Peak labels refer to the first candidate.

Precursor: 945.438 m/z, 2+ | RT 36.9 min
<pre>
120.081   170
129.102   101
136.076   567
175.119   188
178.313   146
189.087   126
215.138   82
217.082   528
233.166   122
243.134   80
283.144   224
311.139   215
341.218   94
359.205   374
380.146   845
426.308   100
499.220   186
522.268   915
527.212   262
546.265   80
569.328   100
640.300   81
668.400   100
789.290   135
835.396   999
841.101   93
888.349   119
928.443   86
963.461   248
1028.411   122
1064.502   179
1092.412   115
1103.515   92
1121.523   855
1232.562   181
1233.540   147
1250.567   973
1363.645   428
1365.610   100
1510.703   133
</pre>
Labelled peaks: y7 835.40, y11 1250.57, y4 522.27, y10 1121.52, b3 380.15, imm. Y 136.08, b2 217.08, y12 1363.65, y3 359.21, b4 527.21, y8 963.46, int YF-CO 283.14, int YF 311.14, y1 175.12, a4 499.22, y11-H2O 1232.56, y9 1064.50, imm. F 120.08, y11-NH3 1233.54, a2 189.09, y10-H2O 1103.52, int IE-CO 215.14, b5 640.30, int IE 243.13
Best match: SEYFIEGTQPTDYPSR
Match confidence: confident
Modifications: none; Chemical formula: C84H120N20O30; Monoisotopic mass: 1888.8479 Da; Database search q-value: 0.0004; Measured neutral mass: 1888.861 Da; Residues whose order the peaks leave open: S1-E2, P10-D12, P14-S15

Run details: Protease for the digest: trypsin. The instrument was Orbitrap Fusion Lumos, and the fragmentation method was HCD.